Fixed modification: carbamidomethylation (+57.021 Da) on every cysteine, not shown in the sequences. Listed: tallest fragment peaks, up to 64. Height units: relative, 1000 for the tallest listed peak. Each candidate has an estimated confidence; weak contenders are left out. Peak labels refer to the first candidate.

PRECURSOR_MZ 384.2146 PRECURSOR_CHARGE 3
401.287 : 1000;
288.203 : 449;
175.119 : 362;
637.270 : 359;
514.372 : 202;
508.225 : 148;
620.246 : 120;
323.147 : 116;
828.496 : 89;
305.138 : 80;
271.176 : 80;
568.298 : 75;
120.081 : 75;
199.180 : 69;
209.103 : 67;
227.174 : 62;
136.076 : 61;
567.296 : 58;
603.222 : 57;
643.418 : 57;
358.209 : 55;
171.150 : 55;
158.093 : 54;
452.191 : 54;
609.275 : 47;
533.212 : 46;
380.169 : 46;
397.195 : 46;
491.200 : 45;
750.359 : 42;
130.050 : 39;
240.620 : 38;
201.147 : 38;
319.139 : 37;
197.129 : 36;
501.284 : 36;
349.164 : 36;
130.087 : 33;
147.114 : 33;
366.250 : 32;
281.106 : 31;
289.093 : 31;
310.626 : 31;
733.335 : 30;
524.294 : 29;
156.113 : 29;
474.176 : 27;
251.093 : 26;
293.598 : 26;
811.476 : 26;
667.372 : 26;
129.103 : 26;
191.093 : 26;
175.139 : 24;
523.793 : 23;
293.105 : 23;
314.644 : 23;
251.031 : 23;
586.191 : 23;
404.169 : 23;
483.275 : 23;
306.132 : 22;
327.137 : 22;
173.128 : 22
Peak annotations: 158.093 [a2]; 175.119 [y1]; 199.180 [int. IL-CO]; 201.147 [y3++]; 209.103 [int. AH]; 227.174 [int. IL]; 271.176 [y2-NH3]; 288.203 [y2]; 305.138 [b3-H2O]; 310.626 [b6-NH3++]; 319.139 [b6++]; 323.147 [b3]; 380.169 [b4]; 401.287 [y3]; 452.191 [int. HGQE]; 483.275 [y8++]; 491.200 [b5-NH3]; 508.225 [b5]; 514.372 [y4]; 609.275 [a6]; 620.246 [b6-NH3]; 637.270 [b6]; 643.418 [y5]; 733.335 [b7-NH3]; 750.359 [b7]; 811.476 [y7-NH3]; 828.496 [y7]
Shortlist:
1. NAHGQEILLR - 99%
Modified residues: none
Monoisotopic mass: 1149.6255 Da
Cleavages seen: 8 of 9
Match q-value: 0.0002
Protein match: Alpha-glucosidase (agdA, Q12558)
Species: Aspergillus oryzae
Order taken from the database: N1-A2

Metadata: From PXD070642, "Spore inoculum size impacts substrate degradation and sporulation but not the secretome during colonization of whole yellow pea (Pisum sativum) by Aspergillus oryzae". The study's record names Lathyrus oleraceus and Aspergillus oryzae RIB40. Sample details: material: aqueous extract of colonized pea; time: 7 days; medium: whole yellow pea (solid-state fermentation). Proteins were proteolysed with trypsin. The mass spectrometer used for acquisition was Orbitrap Exploris 480.